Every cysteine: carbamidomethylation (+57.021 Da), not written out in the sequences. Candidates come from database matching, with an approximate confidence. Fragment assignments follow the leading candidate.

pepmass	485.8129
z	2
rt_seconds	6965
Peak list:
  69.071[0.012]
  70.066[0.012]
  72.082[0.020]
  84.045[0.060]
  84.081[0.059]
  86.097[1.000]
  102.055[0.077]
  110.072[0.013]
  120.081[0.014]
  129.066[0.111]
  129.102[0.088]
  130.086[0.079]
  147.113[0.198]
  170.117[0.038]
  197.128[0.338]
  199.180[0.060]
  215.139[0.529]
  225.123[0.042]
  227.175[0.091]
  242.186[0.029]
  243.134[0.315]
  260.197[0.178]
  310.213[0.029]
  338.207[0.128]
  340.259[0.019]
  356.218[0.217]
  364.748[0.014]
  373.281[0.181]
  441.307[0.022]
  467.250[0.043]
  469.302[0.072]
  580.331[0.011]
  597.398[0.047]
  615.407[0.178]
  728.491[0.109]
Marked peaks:
Imm-L/I: 86.10
a2: 215.14
b2: 243.13
b3: 356.22
y1: 147.11
y3: 373.28
y2: 260.20
y5: 615.41
b3-H2O: 338.21
y6: 728.49
internal IL: 227.18
y1-H2O: 129.10
y1-NH3: 130.09
a1: 102.06
internal ILEI: 469.30
internal IL-CO: 199.18
Imm-E-H2O: 84.05
Imm-K-NH3: 84.08
y5-H2O: 597.40
b4-H2O: 467.25
b2-H2O: 225.12
y2-H2O: 242.19
internal ILL: 340.26
y6++: 364.75
b5-H2O: 580.33
Best hit: EILEILLK [0.99]
Modified residues: none
Backbone bonds with an ion: 5 of 7
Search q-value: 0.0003
Measured neutral mass: 969.611 Da
Order not fixed by the main ion series: E1-I2, E4-I5

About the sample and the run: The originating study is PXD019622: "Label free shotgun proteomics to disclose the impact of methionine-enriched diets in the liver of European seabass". The analysed material came from Dicentrarchus labrax. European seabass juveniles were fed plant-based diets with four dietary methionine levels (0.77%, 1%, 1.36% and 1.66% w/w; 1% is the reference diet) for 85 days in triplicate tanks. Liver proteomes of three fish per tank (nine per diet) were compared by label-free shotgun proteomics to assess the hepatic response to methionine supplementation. Sample details: material: liver; time: 85 days of feeding. Protease for the digest: trypsin. Instrument for these spectra: Q Exactive.